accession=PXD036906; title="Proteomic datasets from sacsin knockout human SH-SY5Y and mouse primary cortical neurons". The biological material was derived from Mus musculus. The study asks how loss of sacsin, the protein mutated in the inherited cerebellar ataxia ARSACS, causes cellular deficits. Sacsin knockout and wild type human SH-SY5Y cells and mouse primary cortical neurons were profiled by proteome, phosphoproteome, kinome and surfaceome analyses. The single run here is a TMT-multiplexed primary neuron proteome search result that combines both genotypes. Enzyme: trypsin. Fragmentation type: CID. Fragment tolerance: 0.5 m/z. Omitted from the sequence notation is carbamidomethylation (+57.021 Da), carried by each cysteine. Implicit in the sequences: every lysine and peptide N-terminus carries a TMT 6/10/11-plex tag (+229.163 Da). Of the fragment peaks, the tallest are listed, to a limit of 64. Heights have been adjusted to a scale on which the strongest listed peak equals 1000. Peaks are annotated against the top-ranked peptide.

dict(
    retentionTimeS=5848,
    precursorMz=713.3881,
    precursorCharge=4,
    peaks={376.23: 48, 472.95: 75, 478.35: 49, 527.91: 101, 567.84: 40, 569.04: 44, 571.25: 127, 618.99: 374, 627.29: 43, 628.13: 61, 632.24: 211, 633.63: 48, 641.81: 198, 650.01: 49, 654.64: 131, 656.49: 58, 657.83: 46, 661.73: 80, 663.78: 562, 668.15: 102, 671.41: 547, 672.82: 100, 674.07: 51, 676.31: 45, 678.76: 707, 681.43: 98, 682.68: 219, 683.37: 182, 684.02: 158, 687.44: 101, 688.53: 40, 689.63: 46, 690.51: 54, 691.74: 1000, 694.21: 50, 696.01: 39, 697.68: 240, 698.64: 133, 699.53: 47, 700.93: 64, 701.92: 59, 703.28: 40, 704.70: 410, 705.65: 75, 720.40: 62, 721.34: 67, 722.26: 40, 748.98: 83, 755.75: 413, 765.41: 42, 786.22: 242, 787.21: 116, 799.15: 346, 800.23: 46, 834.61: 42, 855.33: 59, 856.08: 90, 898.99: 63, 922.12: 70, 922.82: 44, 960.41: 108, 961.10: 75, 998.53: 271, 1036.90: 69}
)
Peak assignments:
| m/z | ion |
|---|---|
| 786.22 | y6 |
| 799.15 | y16²⁺ |
| 898.99 | y18²⁺ +SI |
| 527.91 | b10²⁺ |
| 755.75 | y15²⁺ or b15²⁺ |
| 787.21 | y6+i |
Possible peptides:
* GPSADGALGVSISAPGGAIASVPNWTLR - 90%
Mods: only the fixed ones | Mass error: -0.2 ppm | Matched intensity: 14% | Cleavages seen: 3 of 27 | Protein match: Tripeptidyl-peptidase 2 (Tpp2, Q64514) | Taxon: Mus musculus | Stretches of unproven order: G1-V10, S11-I12, S13-V22, P23-R28